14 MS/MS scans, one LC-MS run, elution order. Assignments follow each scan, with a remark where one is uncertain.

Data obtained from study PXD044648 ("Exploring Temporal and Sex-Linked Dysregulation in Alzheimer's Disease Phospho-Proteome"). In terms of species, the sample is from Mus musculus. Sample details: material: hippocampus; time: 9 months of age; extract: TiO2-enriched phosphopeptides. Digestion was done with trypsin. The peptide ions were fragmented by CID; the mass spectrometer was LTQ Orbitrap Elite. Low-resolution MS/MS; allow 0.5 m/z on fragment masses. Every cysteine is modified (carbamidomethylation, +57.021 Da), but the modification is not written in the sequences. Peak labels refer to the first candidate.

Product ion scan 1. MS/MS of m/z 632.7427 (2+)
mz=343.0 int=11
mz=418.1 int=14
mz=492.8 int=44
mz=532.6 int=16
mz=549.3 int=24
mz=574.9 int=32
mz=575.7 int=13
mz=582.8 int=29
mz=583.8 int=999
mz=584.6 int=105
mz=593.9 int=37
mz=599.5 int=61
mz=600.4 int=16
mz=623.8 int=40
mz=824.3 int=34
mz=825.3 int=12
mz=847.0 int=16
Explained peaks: 343.0 = b3-H3PO4+; 418.1 = y3+; 492.8 = y8++; 549.3 = y9++; 583.8 = prec-H3PO4++; 623.8 = prec-H2O++; 824.3 = y7+; 825.3 = y7+ M+1
Match: S[+79.9663]ICGPHDQDR (90%)
Mods: phosphorylation on S1
Calculated monoisotopic mass: 1263.4704 Da

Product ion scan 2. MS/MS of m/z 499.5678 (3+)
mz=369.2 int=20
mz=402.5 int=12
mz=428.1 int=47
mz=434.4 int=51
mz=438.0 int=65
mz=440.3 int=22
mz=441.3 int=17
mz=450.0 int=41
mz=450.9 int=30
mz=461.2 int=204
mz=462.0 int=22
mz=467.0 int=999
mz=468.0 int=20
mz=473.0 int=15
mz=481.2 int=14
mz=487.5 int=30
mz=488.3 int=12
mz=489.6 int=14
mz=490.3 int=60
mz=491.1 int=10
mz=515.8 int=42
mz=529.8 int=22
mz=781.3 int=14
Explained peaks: 467.0 = y9++ or b5+; 515.8 = y10++
Match: SQGPPPGESSEPEAK (30%)

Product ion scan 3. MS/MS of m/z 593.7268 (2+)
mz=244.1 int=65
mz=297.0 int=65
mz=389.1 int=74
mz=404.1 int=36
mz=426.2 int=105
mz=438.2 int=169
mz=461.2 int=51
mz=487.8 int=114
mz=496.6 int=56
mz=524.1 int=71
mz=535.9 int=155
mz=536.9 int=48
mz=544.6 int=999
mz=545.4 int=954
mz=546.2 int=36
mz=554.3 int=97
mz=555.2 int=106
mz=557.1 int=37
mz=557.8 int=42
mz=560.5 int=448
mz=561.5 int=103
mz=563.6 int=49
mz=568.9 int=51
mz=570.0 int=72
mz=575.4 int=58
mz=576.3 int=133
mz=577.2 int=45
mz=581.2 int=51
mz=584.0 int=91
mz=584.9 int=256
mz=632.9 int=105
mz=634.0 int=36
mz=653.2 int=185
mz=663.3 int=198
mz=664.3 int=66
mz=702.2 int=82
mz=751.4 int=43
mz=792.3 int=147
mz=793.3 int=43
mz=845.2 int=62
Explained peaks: 244.1 = y2+; 297.0 = b4-H3PO4+; 404.1 = y3+; 426.2 = b5-H3PO4+; 461.2 = y4+; 487.8 = y9-H3PO4++; 524.1 = b5+; 544.6 = prec-H3PO4++; 576.3 = y5+; 577.2 = y5+ M+1; 584.9 = prec-H2O++; 663.3 = y6+; 664.3 = y6+ M+1; 792.3 = y7+; 793.3 = y7+ M+1; 845.2 = b9-H3PO4+
Match: GGS[+79.9663]LESDGCPK (99%)
Mods: phosphorylation on S3
Calculated monoisotopic mass: 1185.4373 Da

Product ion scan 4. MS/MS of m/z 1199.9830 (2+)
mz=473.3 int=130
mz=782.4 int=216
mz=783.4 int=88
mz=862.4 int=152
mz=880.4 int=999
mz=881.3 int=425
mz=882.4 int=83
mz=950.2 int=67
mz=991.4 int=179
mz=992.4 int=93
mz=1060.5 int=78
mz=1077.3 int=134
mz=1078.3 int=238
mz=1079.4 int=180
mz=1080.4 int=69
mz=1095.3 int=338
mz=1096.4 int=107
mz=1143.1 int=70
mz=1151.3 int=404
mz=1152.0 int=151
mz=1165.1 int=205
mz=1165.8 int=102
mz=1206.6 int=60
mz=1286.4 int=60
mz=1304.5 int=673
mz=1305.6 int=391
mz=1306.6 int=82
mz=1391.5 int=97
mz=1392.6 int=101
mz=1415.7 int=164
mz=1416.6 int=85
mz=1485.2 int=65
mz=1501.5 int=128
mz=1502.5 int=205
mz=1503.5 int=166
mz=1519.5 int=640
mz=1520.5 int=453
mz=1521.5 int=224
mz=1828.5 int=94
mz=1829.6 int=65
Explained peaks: 473.3 = y4+; 782.4 = y7-H3PO4+; 862.4 = y7-H2O+; 880.4 = y7+; 881.3 = y7+ M+1; 950.2 = b8-NH3+; 991.4 = y8-NH3+; 992.4 = y8-NH3+ M+1; 1077.3 = b9-H2O+; 1078.3 = b9-NH3+; 1095.3 = b9+; 1096.4 = b9+ M+1; 1151.3 = prec-H3PO4++; 1206.6 = y11-H3PO4+; 1286.4 = y11-H2O+; 1304.5 = y11+; 1305.6 = y11+ M+1; 1391.5 = b12+; 1392.6 = b12+ M+1; 1501.5 = b13-H2O+; 1502.5 = b13-NH3+; 1503.5 = b13-NH3+ M+1; 1519.5 = b13+; 1520.5 = b13+ M+1
Match: SEMCENSEQPQAQPET[+79.9663]PTQK (85%)
Mods: phosphorylation on T16
Calculated monoisotopic mass: 2397.9454 Da

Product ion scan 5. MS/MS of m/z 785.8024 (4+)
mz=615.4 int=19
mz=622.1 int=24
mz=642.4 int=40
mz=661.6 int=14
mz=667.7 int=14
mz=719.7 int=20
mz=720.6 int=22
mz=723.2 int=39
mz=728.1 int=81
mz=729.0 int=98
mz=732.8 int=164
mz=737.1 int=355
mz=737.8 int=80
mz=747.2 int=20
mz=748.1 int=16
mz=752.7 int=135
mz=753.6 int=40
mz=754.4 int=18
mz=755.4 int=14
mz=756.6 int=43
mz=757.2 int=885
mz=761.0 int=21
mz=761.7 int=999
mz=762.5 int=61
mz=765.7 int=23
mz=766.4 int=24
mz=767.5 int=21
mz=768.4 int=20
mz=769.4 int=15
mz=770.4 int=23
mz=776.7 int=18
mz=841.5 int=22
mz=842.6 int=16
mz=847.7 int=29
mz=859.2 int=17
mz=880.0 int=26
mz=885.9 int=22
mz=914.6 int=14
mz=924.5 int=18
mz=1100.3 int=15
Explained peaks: 729.0 = b19-H3PO4+++; 761.7 = prec-H3PO4++++
Match: EEEDKEDEEKPKIEDVGS[+79.9663]DEEDDS[+79.9663]GK (90%)
Mods: phosphorylation on S18 and phosphorylation on S24
Calculated monoisotopic mass: 3139.1803 Da

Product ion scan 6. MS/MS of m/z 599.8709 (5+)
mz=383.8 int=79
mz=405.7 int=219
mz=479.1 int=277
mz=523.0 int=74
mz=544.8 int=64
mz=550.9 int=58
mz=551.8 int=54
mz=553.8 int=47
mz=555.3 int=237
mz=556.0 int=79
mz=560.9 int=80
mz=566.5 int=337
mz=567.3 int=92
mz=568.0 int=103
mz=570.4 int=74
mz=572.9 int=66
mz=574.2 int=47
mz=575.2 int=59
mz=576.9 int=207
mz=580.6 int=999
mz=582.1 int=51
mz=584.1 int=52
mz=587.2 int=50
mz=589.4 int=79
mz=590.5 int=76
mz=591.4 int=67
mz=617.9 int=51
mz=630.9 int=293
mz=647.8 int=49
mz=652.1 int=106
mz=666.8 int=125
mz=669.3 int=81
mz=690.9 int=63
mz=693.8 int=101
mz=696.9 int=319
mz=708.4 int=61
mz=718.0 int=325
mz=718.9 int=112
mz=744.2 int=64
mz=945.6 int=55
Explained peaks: 383.8 = y6++; 405.7 = b7-H3PO4++; 555.3 = y14+++; 570.4 = y9++; 580.6 = prec-H3PO4^5; 617.9 = b11-H3PO4++; 630.9 = y16+++; 652.1 = b5-H2O+; 666.8 = b11++; 669.3 = y11++; 696.9 = y18+++; 718.0 = y12++; 945.6 = y16++
Match: S[+79.9663]HS[+79.9663]PTHTPTPETKPPTEDELHQQIK (25%); else SHS[+79.9663]PTHT[+79.9663]PTPETKPPTEDELHQQIK (20%); else SHS[+79.9663]PTHTPT[+79.9663]PETKPPTEDELHQQIK (10%); else S[+79.9663]HSPTHT[+79.9663]PTPETKPPTEDELHQQIK (10%)

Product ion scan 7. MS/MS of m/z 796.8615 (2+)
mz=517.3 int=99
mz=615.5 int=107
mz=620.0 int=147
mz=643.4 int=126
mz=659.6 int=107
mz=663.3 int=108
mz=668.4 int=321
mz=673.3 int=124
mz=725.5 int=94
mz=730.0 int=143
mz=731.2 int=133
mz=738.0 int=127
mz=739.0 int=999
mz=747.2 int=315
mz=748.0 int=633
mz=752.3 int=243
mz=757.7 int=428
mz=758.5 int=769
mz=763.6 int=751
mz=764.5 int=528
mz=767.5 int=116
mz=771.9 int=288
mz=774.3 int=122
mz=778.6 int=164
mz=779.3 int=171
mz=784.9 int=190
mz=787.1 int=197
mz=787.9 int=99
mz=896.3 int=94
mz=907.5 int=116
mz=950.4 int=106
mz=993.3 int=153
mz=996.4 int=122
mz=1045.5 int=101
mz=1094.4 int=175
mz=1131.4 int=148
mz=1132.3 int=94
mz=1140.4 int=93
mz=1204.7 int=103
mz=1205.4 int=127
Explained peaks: 668.4 = y11++; 748.0 = prec-H3PO4++; 993.3 = y8+; 996.4 = y9-H3PO4+; 1045.5 = b10+; 1094.4 = y9+; 1205.4 = y10-NH3+
Match: TGVIQTSTEQSFS[+79.9663]K (50%); else TGVIQTSTEQS[+79.9663]FSK (20%); else TGVIQTS[+79.9663]TEQSFSK (10%)

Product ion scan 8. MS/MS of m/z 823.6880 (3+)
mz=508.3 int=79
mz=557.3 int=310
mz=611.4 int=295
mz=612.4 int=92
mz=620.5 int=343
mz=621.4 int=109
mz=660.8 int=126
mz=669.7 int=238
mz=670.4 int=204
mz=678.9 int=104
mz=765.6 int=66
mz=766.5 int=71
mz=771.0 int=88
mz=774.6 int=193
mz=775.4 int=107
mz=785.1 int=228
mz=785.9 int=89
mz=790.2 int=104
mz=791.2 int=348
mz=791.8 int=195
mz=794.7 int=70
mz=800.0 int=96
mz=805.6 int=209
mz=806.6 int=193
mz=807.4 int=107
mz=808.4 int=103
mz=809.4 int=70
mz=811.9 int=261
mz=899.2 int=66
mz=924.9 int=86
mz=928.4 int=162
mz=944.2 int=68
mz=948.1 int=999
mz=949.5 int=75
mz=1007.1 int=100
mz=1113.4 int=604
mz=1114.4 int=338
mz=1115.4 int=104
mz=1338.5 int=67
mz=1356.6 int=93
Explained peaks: 557.3 = y11++; 620.5 = b11-H2O++; 670.4 = y6+; 678.9 = b12++; 791.2 = prec-H3PO4+++; 899.2 = y18-H3PO4++; 928.4 = y9-NH3+; 944.2 = b18++; 948.1 = y18++; 1007.1 = b20-H3PO4++; 1113.4 = y11+; 1114.4 = y11+ M+1; 1338.5 = b12-H2O+; 1356.6 = b12+
Match: ETRTSSES[+79.9663]IVSVPASSTSGS[+79.9663]PSR (20%); else ETRTS[+79.9663]SESIVSVPASSTSGS[+79.9663]PSR (15%); else ETRTSS[+79.9663]ESIVSVPASSTSGS[+79.9663]PSR (15%); else ETRT[+79.9663]SSESIVSVPASSTSGS[+79.9663]PSR (5%)

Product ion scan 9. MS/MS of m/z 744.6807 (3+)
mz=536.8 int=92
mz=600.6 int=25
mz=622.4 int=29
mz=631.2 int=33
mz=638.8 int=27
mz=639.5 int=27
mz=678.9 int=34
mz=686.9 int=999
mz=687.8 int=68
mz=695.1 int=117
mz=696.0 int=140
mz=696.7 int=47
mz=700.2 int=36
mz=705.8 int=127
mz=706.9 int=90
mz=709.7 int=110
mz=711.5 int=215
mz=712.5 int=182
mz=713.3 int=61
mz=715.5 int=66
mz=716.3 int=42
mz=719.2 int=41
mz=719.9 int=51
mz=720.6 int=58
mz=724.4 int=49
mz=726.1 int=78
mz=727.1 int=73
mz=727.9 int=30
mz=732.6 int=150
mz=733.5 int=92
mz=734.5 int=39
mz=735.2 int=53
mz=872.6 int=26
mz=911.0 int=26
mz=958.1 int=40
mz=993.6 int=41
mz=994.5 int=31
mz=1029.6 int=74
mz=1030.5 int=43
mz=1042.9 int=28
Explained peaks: 536.8 = y10++; 686.9 = y19+++; 1029.6 = y19++
Match: SSPCSTGEILKPPPPSEGS[+79.9663]PK (70%); else SSPCSTGEILKPPPPS[+79.9663]EGSPK (15%)

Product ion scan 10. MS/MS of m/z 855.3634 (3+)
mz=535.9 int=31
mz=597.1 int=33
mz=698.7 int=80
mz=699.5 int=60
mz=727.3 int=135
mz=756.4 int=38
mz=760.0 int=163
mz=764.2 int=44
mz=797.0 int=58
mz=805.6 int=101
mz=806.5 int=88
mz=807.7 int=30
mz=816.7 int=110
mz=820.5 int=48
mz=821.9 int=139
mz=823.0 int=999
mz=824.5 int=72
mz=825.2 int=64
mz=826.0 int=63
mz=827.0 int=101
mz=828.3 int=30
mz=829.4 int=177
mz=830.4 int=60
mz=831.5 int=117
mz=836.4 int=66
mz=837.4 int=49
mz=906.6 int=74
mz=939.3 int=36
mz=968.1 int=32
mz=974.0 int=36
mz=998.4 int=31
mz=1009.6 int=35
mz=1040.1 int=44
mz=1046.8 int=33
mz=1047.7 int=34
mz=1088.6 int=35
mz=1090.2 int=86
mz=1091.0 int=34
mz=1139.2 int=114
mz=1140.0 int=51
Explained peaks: 535.9 = y10-H3PO4++; 698.7 = b13++ or y18+++; 727.3 = y20-H3PO4+++ or y19+++; 760.0 = y20+++; 821.9 = y22+++; 823.0 = prec-H3PO4+++; 1090.2 = y20-H3PO4++ or y19++; 1139.2 = y20++
Match: TGEPSPPHDVLHEPPDTVS[+79.9663]DDDK (55%); else TGEPSPPHDVLHEPPDT[+79.9663]VSDDDK (25%); else TGEPS[+79.9663]PPHDVLHEPPDTVSDDDK (10%)

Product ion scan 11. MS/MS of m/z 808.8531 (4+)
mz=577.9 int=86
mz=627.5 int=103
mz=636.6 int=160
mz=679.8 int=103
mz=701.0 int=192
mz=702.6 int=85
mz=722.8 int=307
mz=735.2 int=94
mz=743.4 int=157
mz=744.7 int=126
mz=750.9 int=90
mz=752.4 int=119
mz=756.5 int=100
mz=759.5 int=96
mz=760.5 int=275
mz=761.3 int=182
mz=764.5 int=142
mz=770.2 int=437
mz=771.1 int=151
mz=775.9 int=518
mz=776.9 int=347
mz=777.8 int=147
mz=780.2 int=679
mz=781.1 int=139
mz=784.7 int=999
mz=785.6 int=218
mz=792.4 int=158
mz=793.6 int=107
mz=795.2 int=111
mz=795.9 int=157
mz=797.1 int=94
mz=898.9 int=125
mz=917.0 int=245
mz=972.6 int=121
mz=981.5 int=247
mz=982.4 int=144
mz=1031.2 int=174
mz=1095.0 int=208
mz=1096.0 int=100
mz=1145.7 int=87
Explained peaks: 636.6 = b14++; 679.8 = y11++; 701.0 = b15++; 744.7 = b16++; 784.7 = prec-H3PO4++++; 795.2 = b17++; 917.0 = y16++; 981.5 = y17++; 1031.2 = y18++; 1095.0 = y20++; 1145.7 = y21++
Match: KAEGATLSNATGAVESTSQAGDRGS[+79.9663]VSS[+79.9663]YDR (15%); else KAEGATLSNATGAVESTSQAGDRGSVS[+79.9663]S[+79.9663]YDR (10%); else KAEGATLSNATGAVESTSQAGDRGS[+79.9663]VS[+79.9663]SYDR (10%); else KAEGATLSNATGAVESTS[+79.9663]QAGDRGS[+79.9663]VSSYDR (5%)

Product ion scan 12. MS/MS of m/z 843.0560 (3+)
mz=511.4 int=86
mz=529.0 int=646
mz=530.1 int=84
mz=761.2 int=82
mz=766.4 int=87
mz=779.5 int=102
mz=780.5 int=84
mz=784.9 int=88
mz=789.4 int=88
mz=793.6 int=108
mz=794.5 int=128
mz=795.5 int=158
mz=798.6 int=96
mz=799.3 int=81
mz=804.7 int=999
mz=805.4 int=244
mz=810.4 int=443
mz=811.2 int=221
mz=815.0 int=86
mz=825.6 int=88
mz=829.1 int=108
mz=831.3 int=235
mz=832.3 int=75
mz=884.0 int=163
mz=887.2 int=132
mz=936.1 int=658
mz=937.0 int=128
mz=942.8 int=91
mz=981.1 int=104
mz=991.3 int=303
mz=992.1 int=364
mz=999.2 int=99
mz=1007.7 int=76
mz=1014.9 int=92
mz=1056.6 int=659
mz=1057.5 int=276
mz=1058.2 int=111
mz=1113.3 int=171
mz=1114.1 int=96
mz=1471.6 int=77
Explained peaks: 529.0 = y9++ or b6+; 779.5 = y14-H3PO4++; 784.9 = y13++ or b15++; 810.4 = prec-H3PO4+++; 831.3 = y7+; 832.3 = y7+ M+1; 887.2 = y16-H3PO4++; 936.1 = y16++; 1007.7 = y18-H3PO4++; 1056.6 = y9+ or y18++; 1113.3 = y19++; 1471.6 = b14+
Match: SGSALLQSQSS[+79.9663]TEDPKDEPTELK (40%); else SGSALLQSQS[+79.9663]STEDPKDEPTELK (20%); else SGSALLQSQSST[+79.9663]EDPKDEPTELK (15%); else SGSALLQS[+79.9663]QSSTEDPKDEPTELK (10%)

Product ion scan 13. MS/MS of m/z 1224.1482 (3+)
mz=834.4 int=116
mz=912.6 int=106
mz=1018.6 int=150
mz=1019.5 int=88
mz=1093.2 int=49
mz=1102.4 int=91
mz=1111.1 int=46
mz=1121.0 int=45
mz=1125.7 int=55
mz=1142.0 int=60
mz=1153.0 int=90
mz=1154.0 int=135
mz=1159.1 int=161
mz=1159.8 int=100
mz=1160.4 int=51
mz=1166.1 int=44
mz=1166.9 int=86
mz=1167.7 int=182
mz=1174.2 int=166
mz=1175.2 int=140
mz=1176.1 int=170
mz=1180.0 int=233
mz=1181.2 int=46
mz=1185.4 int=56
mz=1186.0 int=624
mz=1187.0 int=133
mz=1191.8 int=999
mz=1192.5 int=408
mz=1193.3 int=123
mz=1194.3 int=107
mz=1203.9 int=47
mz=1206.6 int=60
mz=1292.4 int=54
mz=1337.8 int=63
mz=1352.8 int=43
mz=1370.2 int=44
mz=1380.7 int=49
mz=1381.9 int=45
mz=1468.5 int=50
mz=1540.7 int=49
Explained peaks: 834.4 = y7+; 912.6 = y16++; 1018.6 = y18++; 1102.4 = y19++; 1159.8 = y20++; 1191.8 = prec-H3PO4+++; 1292.4 = y11+; 1337.8 = y24++; 1370.2 = b26-H3PO4++; 1468.5 = b14+
Match: GPS[+79.9663]SQEDESGGLEDS[+79.9663]PDRGACSTPEMPQFESVK (35%); else GPSS[+79.9663]QEDESGGLEDS[+79.9663]PDRGACSTPEMPQFESVK (35%); else GPSSQEDES[+79.9663]GGLEDS[+79.9663]PDRGACSTPEMPQFESVK (15%)

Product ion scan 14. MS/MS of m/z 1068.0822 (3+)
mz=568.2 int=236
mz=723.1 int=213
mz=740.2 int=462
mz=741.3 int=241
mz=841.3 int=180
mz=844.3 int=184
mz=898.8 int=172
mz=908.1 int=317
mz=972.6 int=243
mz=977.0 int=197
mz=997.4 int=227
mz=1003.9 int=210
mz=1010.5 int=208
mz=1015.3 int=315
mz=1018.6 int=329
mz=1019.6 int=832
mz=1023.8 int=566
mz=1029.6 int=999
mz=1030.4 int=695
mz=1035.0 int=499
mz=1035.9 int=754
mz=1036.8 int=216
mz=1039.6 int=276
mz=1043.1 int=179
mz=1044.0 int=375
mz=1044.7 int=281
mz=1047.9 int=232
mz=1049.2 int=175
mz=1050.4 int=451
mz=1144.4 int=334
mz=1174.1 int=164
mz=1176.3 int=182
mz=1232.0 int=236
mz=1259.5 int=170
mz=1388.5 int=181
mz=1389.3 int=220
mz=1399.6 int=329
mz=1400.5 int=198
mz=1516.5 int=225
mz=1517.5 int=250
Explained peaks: 568.2 = y4+; 740.2 = y6+ or b7+; 841.3 = y7+; 898.8 = y16-H2O++; 908.1 = y16++ or y24-H3PO4+++; 972.6 = y17++; 997.4 = b9-H2O+; 1015.3 = b9+; 1029.6 = y18++; 1035.9 = prec-H3PO4+++; 1144.4 = b10+; 1232.0 = y21++ or b22++; 1259.5 = b11+; 1388.5 = b12+; 1399.6 = b25++; 1516.5 = b14+; 1517.5 = y26++
Match: [-17.0265]-QGVDDIEKFEDEGAGFEES[+79.9663]SETGDYEEK (50%); else [-17.0265]-QGVDDIEKFEDEGAGFEESS[+79.9663]ETGDYEEK (40%)